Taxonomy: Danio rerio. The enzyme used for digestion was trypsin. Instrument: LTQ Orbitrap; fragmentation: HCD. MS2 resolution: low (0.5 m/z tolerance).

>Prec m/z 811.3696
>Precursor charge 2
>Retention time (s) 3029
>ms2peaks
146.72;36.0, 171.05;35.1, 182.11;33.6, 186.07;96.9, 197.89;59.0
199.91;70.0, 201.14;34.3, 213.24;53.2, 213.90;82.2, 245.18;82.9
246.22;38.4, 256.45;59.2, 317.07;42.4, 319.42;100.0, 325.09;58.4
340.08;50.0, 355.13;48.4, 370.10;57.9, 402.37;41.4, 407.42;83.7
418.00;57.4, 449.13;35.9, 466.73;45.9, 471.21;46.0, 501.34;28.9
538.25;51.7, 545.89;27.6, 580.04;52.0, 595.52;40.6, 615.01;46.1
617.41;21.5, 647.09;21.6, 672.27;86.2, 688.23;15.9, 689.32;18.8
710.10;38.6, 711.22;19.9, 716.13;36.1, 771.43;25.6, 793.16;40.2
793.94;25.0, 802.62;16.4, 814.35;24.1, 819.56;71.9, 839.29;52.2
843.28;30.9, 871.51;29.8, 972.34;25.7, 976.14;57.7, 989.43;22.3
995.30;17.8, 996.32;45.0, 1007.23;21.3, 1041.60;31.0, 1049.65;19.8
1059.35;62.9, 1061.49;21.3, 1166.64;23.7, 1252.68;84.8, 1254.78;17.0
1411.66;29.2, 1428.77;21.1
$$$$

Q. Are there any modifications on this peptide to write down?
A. Yes, report carbamidomethylation on C6 and carbamidomethylation on C9.

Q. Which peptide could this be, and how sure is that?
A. ANALSC(cam)GEC(cam)IQVGDK
Assignment confidence: firm, 99%
Competing matches: none

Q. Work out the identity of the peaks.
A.
* 186.07 = b2
* 319.42 = y3
* 370.10 = b4
* 617.41 = b6
* 802.62 = p-H2O^2
* 819.56 = y7
* 1252.68 = y11

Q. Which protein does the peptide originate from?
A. Integrin beta (itgb1a, A0A8M6YW86), residues 30 to 44.

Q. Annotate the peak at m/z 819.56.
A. The signal at m/z 819.56 corresponds to y7, namely the last 7 residues (CIQVGDK), charge 1+.

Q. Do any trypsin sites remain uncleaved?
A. None.